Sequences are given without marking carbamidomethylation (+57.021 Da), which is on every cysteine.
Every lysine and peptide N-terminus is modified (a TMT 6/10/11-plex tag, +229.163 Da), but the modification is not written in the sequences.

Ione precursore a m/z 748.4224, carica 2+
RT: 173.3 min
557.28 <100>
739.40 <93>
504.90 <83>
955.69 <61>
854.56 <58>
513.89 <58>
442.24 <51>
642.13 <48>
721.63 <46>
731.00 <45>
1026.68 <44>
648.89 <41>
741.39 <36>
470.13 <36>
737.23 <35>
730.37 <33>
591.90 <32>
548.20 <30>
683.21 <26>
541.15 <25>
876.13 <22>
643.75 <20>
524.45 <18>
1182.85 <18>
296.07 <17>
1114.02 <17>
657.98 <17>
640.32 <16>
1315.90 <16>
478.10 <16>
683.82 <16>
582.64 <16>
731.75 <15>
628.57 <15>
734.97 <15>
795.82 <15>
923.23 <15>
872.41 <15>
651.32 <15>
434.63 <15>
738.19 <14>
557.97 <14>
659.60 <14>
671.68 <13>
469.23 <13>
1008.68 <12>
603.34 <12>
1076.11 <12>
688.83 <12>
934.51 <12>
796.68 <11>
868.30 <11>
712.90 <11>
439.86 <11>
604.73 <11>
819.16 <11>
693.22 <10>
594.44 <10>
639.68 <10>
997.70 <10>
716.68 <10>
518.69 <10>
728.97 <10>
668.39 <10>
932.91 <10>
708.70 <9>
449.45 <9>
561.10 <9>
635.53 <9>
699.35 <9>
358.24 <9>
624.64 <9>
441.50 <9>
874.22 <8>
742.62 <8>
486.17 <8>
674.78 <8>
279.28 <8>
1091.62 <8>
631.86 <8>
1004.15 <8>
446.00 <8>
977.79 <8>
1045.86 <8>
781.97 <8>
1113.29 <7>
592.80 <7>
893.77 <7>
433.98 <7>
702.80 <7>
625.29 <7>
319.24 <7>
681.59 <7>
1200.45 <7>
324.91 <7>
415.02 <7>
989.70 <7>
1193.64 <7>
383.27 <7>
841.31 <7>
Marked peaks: y2 = 296.07 | y3 = 383.27 | b2 = 442.24 | y4 = 470.13 | y5 = 541.15 | y6-17 = 625.29 | y6 = 642.13 | precursor-18^2 = 739.40 | b4 = 741.39 | b5 = 854.56 | y8 = 868.30 | b6 = 955.69 | b7-18 = 1008.68 | b7 = 1026.68
Best hit: IVWLLTASSNY (very high)
Modifications: only the fixed ones; Calculated mass: 1494.8285 Da; Mass error: +1.2 ppm; Bond coverage: 8 of 10; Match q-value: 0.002; Protein match: Tubulin-tyrosine ligase family protein (PAPYR_2372, A0ABQ8UQ97); Residues: 77-87; Protein's organism: Paratrimastix pyriformis; Order not fixed by the main ion series: I1-V2, N10-Y11

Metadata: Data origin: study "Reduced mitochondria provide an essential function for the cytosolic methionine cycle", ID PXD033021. Sample species: Paratrimastix pyriformis. Sample details: material: cells; tmt channels: differential centrifugation subcellular fractions (LOPIT). Digestion of the proteins employed trypsin. The peptide ions were fragmented by CID; the mass spectrometer was Orbitrap Fusion. Low-resolution MS/MS; allow 0.5 m/z on fragment masses.